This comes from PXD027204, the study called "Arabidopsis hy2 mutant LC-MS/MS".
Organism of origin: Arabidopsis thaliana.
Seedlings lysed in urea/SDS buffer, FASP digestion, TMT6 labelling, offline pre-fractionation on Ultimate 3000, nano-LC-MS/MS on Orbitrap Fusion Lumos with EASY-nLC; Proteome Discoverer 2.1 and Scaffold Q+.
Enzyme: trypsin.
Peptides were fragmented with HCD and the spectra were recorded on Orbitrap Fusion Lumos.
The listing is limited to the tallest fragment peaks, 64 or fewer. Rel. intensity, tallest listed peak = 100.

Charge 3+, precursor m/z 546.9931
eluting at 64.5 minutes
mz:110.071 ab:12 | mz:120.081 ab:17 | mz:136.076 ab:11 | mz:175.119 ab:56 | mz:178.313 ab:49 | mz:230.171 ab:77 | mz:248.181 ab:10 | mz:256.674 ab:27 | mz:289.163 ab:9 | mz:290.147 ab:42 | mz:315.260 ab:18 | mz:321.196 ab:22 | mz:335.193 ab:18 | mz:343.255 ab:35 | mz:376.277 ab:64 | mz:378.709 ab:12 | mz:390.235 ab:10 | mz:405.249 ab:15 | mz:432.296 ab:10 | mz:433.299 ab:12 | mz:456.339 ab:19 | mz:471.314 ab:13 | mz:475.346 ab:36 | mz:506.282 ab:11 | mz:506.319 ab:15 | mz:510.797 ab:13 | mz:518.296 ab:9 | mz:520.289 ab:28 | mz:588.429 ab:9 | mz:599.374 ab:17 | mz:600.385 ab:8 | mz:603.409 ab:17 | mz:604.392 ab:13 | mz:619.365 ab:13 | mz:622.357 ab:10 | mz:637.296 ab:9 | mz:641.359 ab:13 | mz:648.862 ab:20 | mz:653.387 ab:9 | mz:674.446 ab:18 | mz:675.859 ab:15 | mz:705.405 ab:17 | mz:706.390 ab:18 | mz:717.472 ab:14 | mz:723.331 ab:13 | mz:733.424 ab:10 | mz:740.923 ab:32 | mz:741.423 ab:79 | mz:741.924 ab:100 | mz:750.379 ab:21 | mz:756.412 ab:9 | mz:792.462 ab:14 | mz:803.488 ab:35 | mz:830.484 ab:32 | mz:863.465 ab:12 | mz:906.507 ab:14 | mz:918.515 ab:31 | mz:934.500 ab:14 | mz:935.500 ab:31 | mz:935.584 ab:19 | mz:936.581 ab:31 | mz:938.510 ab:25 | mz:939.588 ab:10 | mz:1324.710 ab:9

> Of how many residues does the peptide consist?
Residues: 9.

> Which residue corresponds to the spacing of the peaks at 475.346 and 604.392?
The spacing comes out at 129.046. That corresponds to glutamate (E), residue mass 129.043.

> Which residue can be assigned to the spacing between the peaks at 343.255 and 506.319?
The spacing of 163.064 matches tyrosine (Y), whose residue mass is 163.063.

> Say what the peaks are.
* 376.277 = y_1
* 475.346 = y_2
* 604.392 = y_3
* 830.484 = y_5
* 648.862 = y_8++
* 343.255 = b_1
* 506.319 = b_2
* 653.387 = b_3
* 405.249 = b_4++
* 518.296 = b_6++
* 792.462 = b_4-NH3
* 315.260 = a_1
* 120.081 = immonium F
* 136.076 = immonium Y
* 230.171 = cleaved tag

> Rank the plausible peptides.
[TMT6plex]-IYFRPEEVK[TMT6plex] (prob. 99%)
Probable co-eluting peptide: [TMT6plex]-LLFAEDR [z=2] - y_1 175.119, y_2 290.147, b_2 456.339, b_3 603.409, y_5 637.296, b_4 674.446, y_6 750.379, b_5 803.488, b_6 918.515